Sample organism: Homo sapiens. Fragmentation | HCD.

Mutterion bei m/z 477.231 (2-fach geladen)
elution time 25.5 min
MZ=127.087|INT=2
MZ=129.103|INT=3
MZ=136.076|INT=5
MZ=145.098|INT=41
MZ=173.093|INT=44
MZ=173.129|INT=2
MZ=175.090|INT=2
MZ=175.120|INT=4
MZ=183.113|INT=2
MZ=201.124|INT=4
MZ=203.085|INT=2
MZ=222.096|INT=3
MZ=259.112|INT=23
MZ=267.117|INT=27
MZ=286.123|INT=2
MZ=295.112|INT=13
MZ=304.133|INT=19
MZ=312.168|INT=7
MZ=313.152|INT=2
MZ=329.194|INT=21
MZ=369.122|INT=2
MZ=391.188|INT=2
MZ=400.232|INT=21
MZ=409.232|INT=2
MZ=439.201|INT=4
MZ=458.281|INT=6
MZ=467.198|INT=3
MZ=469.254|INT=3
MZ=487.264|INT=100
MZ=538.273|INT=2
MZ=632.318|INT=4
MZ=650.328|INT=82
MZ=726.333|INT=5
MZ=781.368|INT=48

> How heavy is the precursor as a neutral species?
Take the m/z, subtract 1.00728, multiply what remains by 2, and you get 952.447 Da.

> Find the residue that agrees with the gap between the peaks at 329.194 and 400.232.
Measured gap 71.038 versus residue mass 71.037: a match to alanine (A).

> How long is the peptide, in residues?
9 residues long.

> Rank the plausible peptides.
TAMYSAPGR
Estimated probability: 0.99

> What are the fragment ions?
136.076 [imm Y] | 145.098 [a2] | 173.093 [b2] | 175.090 [int. AM-CO] | 175.120 [y1] | 203.085 [int. AM] | 267.117 [int. MY-CO] | 286.123 [b3-H2O] | 295.112 [int. MY] | 304.133 [b3] | 312.168 [y3-NH3] | 313.152 [int. SAPG] | 329.194 [y3] | 391.188 [y7++] | 400.232 [y4] | 439.201 [a4] | 467.198 [b4] | 469.254 [y5-H2O] | 487.264 [y5] | 632.318 [y6-H2O] | 650.328 [y6] | 781.368 [y7]